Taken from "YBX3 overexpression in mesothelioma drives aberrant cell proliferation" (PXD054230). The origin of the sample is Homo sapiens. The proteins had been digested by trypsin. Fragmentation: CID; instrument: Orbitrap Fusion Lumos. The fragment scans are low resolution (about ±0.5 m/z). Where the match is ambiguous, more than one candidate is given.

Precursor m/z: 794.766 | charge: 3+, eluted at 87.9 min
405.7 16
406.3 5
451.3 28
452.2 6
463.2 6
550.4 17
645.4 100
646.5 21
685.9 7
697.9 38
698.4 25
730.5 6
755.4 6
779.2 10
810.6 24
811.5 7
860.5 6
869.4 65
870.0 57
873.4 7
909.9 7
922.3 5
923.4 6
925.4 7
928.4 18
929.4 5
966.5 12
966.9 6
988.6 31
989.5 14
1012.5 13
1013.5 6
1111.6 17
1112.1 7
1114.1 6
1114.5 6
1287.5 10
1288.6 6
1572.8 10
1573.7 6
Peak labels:
645.4: b3
869.4: y13^2+
697.9: y10^2+
988.6: b6
451.3: y1
810.6: y4
646.5: b3 isotope
550.4: y2
405.7: y4^2+
989.5: b6 isotope
1012.5: y6
966.5: b15^2+
1572.8: b12
873.4: b5
811.5: y4 isotope
925.4: y5
685.9: b10^2+
1013.5: y6 isotope
452.2: y1 isotope
463.2: y5^2+
860.5: y13-18^2+
755.4: y11^2+
1573.7: b12 isotope
Best hit: [TMTpro]-NLIPMDPN[Deamidated]GLSDPYVK[TMTpro]
Assignment confidence: 95%
Chemical formula: C95[13C]14H174N20[15N]4O32S
Monoisotopic mass: 2381.2798 Da
Explained intensity: 69%
Cleavages seen: 8 of 15
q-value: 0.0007
Precursor neutral mass: 2381.276 Da
Residues whose order the peaks leave open: N1-I3, P4-M5, P7-L10, P13-Y14